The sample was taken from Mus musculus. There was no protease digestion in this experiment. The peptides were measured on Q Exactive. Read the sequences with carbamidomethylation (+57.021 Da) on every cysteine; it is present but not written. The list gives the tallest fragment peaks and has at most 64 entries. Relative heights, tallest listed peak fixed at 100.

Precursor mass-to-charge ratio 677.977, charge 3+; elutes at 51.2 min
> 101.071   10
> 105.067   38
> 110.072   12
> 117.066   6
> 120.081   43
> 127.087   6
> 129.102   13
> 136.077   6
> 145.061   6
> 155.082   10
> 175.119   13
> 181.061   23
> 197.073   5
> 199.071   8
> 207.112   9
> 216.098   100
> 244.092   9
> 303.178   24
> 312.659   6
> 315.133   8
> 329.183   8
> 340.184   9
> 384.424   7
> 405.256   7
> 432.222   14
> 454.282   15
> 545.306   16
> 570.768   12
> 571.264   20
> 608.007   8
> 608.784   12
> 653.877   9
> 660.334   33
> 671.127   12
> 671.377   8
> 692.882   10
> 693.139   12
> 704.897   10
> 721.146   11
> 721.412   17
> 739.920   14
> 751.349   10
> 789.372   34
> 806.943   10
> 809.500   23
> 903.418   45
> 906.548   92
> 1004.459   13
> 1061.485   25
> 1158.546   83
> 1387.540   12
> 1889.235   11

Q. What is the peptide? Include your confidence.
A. SQLQDASSGPGTNEDLEQR
Estimated probability: 99%
Lower-ranked matches: none in contention

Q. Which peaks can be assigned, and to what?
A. 216.098 -> b2, 1158.546 -> y10, 903.418 -> y7, 789.372 -> y6, 660.334 -> y5, 1061.485 -> y9, 303.178 -> y2, 571.264 -> y10-NH3²⁺, 545.306 -> y4, 432.222 -> y3, 175.119 -> y1, 1004.459 -> y8, 570.768 -> y10-H2O²⁺, 101.071 -> immonium Q, 155.082 -> int. GP, 244.092 -> int. QD, 329.183 -> b3, 199.071 -> b2-NH3, 315.133 -> int. QDA, 117.066 -> int. SG-CO, 127.087 -> int. GP-CO, 145.061 -> int. SG